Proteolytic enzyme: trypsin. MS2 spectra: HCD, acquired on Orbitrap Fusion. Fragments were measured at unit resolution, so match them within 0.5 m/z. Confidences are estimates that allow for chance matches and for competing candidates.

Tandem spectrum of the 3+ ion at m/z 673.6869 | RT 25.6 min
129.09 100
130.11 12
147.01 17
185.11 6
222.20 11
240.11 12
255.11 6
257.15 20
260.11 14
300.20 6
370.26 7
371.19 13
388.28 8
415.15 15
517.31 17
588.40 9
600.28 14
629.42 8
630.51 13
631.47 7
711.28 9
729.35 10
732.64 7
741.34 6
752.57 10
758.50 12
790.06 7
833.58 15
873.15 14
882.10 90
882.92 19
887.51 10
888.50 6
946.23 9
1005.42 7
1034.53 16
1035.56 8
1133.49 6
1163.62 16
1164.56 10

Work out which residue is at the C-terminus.
Lysine, symbol K.

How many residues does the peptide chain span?
A total of 17 residues.

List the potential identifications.
- KKPSDDGKEFEQIEQLK - secure, 99%

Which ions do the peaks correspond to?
{"y1-H2O or b2++": 129.09, "y1": 147.01, "b2-NH3": 240.11, "b2": 257.15, "y2": 260.11, "y3-H2O": 370.26, "y3-NH3": 371.19, "y3": 388.28, "y4": 517.31, "y15+++": 588.40, "y5": 630.51, "b7-NH3": 711.28, "y12++": 732.64, "y6-NH3": 741.34, "y6": 758.50, "y13++": 790.06, "y14++": 833.58, "y15-H2O++": 873.15, "y15++": 882.10, "y7": 887.51, "y7 M+1": 888.50, "y16++": 946.23, "y8": 1034.53, "y8 M+1": 1035.56, "y9": 1163.62, "y9 M+1": 1164.56}

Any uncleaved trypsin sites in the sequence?
2 skipped, after K1 and K8.

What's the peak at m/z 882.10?
The m/z 882.10 peak is y15++, meaning the last 15 residues (PSDDGKEFEQIEQLK), charge 2+.